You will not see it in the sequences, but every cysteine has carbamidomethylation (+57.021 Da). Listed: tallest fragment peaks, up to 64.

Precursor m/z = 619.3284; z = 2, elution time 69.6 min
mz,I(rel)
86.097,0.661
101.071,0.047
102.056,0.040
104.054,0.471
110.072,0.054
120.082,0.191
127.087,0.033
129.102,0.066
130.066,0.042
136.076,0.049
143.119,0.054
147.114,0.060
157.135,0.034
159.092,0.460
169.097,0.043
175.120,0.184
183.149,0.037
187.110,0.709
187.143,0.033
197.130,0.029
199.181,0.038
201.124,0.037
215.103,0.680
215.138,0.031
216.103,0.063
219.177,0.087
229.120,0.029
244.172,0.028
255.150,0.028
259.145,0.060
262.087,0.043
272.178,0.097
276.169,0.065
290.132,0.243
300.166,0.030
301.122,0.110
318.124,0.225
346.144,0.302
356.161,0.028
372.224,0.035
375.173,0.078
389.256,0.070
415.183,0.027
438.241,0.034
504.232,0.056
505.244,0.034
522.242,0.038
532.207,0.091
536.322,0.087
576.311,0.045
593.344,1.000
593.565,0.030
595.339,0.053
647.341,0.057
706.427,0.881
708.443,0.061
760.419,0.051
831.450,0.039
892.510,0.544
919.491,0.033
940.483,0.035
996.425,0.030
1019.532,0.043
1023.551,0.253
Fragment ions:
m/z 593.344: y5
m/z 706.427: y6
m/z 187.110: a2
m/z 215.103: b2
m/z 86.097: Imm-L/I
m/z 892.510: y7
m/z 104.054: Imm-M
m/z 159.092: Imm-W
m/z 346.144: b3
m/z 1023.551: y8
m/z 120.082: Imm-F
m/z 175.120: y1
m/z 536.322: y4
m/z 389.256: y3
m/z 276.169: y2
m/z 259.145: y2-NH3
m/z 576.311: y5-NH3
m/z 372.224: y3-NH3
m/z 438.241: y7-NH3++
m/z 187.143: internal LT-CO
m/z 215.138: internal LT
m/z 197.130: internal LT-H2O
Proposed peptide: DVMWIGFLTR
Match confidence: 0.99
PTMs: none
Molecular formula: C58H88N14O14S
Theoretical neutral mass: 1236.6325 Da
Precursor error: +7.9 ppm
Bond coverage: 8 of 9
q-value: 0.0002
Protein's organism: Homo sapiens

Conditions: Source organism: Homo sapiens. Sample details: material: kidney biopsy, formalin-fixed paraffin-embedded; clinical group: focal segmental glomerulosclerosis (children). The digesting enzyme was trypsin. MS2 spectra: HCD, acquired on Q Exactive HF.